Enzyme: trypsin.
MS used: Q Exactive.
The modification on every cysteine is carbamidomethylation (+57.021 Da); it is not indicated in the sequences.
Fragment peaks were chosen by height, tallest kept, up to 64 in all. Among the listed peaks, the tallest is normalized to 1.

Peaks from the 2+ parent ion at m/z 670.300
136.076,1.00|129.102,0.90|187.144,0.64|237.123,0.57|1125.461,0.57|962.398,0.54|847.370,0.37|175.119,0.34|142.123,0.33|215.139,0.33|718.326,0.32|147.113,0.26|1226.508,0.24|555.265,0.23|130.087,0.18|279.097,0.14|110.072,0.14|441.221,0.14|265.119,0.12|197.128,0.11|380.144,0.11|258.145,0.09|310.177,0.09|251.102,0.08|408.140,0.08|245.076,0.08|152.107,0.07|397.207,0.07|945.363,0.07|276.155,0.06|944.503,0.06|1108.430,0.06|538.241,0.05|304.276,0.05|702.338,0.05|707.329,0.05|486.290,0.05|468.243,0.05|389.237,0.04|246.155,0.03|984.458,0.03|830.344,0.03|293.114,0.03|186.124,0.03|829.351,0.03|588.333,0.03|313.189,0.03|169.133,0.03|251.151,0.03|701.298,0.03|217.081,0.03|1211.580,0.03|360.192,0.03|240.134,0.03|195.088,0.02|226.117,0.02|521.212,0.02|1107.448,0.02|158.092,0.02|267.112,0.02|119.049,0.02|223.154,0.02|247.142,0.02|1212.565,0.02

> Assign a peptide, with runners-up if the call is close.
ITYDEYNHER
Probability correct: 99%

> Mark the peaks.
y1 = 175.119; y3 = 441.221; y4 = 555.265; y5 = 718.326; y6 = 847.370; y7 = 962.398; y8 = 1125.461; y9 = 1226.508; b2 = 215.139; y1-NH3 = 158.092; y4-NH3 = 538.241; y5-NH3 = 701.298; y6-NH3 = 830.344; y7-NH3 = 945.363; y8-H2O = 1107.448; y8-NH3 = 1108.430; b2-H2O = 197.128; b3-H2O = 360.192; a2 = 187.144; int. DE-CO = 217.081; int. TY-CO = 237.123; int. DE = 245.076; int. YD-CO = 251.102; int. TY = 265.119; int. HE = 267.112; int. YD = 279.097; int. EY = 293.114; int. TYD = 380.144; int. YDE = 408.140; imm H = 110.072; imm Y = 136.076

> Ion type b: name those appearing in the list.
b2.

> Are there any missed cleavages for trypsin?
None present.

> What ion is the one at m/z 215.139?
That's b2 at m/z 215.139, in other words the first 2 residues (IT), charge 1+.

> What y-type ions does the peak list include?
y1, y3, y4, y5, y6, y7, y8 and y9.